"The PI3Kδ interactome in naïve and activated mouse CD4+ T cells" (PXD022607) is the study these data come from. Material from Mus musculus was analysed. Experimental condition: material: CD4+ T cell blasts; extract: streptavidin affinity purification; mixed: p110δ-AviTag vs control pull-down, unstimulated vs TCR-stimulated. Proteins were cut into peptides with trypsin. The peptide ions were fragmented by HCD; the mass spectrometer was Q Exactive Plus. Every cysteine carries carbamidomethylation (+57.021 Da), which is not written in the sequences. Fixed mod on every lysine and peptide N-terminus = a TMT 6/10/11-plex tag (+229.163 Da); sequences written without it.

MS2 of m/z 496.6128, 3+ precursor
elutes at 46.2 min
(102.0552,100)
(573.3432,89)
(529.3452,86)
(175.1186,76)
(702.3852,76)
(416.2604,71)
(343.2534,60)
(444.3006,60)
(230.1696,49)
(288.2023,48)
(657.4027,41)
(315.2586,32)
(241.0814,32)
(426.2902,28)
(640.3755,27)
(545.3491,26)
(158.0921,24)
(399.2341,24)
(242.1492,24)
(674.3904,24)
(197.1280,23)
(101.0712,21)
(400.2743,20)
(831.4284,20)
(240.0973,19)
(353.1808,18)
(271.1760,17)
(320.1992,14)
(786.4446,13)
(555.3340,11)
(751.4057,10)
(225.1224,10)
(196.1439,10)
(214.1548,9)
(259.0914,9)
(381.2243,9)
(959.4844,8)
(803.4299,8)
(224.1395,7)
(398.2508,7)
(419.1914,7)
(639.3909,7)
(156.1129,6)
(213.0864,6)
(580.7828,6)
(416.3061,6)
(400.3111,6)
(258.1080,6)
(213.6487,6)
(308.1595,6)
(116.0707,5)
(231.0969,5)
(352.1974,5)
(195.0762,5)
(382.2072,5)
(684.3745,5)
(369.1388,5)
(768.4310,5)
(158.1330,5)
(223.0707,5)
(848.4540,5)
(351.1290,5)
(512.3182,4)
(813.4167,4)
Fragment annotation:
- y1, 175.12
- y2, 288.20
- y3, 416.26
- y4, 529.35
- y5, 657.40
- y6, 786.44
- b1, 343.25
- b2, 444.30
- b3, 573.34
- b4, 702.39
- b5, 831.43
- b6, 959.48
- y1-NH3, 158.09
- y2-NH3, 271.18
- y3-H2O, 398.25
- y3-NH3, 399.23
- y4-NH3, 512.32
- y5-NH3, 640.38
- y6-H2O, 768.43
- b2-H2O, 426.29
- b3-H2O, 555.33
- b4-H2O, 684.37
- b5-H2O, 813.42
- a1, 315.26
- a2, 416.31
- a3, 545.35
- a4, 674.39
- a5, 803.43
- int TE-H2O, 213.09
- int QL-CO, 214.15
- int TE, 231.10
- int EQ-H2O, 240.10
- int EE-H2O, 241.08
- int QL, 242.15
- int EQ, 258.11
- int EE, 259.09
- Imm-Q, 101.07
- Imm-E, 102.06
- cleaved tag, 230.17
Peptide matches:
1) ITEEEQLQLR (secure)
Modifications: only the fixed ones
Molecular formula: C61[13C]4H111N16[15N]O22
Monoisotopic mass: 1486.8194 Da
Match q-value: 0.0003
Protein match: Phosphatidylinositol 4,5-bisphosphate 3-kinase catalytic subunit delta isoform (Pik3cd, Q3T9Y0)
Protein's organism: Mus musculus
Neutral mass: 1486.817 Da